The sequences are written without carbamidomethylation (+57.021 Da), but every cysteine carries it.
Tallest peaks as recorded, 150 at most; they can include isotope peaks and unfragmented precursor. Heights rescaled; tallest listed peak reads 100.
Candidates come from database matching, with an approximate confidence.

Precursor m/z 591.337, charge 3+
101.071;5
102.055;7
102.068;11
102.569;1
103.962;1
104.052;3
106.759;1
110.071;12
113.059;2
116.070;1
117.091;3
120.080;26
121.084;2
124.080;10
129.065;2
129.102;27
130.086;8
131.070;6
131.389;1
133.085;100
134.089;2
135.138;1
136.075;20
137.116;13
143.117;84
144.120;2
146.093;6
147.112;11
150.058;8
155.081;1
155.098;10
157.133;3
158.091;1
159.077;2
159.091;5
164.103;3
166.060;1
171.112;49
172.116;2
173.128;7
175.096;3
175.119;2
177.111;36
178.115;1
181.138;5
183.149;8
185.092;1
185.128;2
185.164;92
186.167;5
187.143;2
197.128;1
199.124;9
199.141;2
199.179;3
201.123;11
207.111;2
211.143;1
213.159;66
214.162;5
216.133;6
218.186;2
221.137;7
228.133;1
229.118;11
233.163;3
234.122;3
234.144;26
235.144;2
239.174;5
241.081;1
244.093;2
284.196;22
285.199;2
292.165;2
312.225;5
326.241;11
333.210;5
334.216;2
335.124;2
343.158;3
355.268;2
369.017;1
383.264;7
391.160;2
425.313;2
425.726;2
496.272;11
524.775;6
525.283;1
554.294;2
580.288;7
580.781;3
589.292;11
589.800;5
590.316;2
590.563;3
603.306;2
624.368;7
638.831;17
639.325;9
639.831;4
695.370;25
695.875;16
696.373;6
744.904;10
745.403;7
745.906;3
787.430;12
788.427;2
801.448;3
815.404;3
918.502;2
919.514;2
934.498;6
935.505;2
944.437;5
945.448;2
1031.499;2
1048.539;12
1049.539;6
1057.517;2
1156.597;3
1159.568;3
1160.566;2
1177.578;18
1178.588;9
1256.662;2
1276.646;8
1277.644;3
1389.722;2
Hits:
1. AVIVLVENFYKYVSK 0.99
Matched intensity: 66%
Bonds covered: 13 of 14
Protein: Protein S100-A16 (S100A16, Q96FQ6)
Taxon: Homo sapiens
Precursor neutral mass: 1770.989 Da
Stretches of unproven order: A1-V2
Assigned peaks: {"147.112": "y1", "234.144": "y2", "333.210": "y3", "496.272": "y4", "624.368": "y5", "787.430": "y6", "934.498": "y7", "1048.539": "y8", "524.775": "y8(2+)", "1177.578": "y9", "589.292": "y9(2+)", "1276.646": "y10", "638.831": "y10(2+)", "1389.722": "y11", "695.370": "y11(2+)", "744.904": "y12(2+)", "801.448": "y13(2+)", "171.112": "b2", "284.196": "b3", "383.264": "b4", "129.102": "y1-H2O", "130.086": "y1-NH3", "216.133": "y2-H2O", "1159.568": "y9-H2O", "580.288": "y9-H2O(2+)", "580.781": "y9-NH3(2+)", "143.117": "a2", "355.268": "a4", "185.164": "int VI-CO", "201.123": "int VE-CO", "213.159": "int VI", "229.118": "int VE", "244.093": "int EN", "292.165": "int YK", "312.225": "int VIV", "326.241": "int IVL", "343.158": "int VEN", "391.160": "int ENF", "554.294": "int YKYV", "102.055": "immonium E", "120.080": "immonium F", "136.075": "immonium Y", "121.084": "immonium F iso1", "144.120": "a2 iso1", "172.116": "b2 iso1", "186.167": "int VI-CO iso1", "214.162": "int VI iso1", "235.144": "y2 iso1", "285.199": "b3 iso1", "334.216": "y3 iso1", "695.875": "y11(2+) iso1", "696.373": "y11(2+) iso2", "745.403": "y12(2+) iso1", "745.906": "y12(2+) iso2", "788.427": "y6 iso1", "935.505": "y7 iso1", "1049.539": "y8 iso1", "1160.566": "y9-H2O iso1", "1178.588": "y9 iso1", "1277.644": "y10 iso1"}

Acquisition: The biological material was derived from Homo sapiens. Conditions of this sample: material: cell lysate; method: SILAC, Q Exactive; silac pair: MCF-10A vs MCF-7. The proteins underwent trypsin digestion. Fragmentation technique: HCD.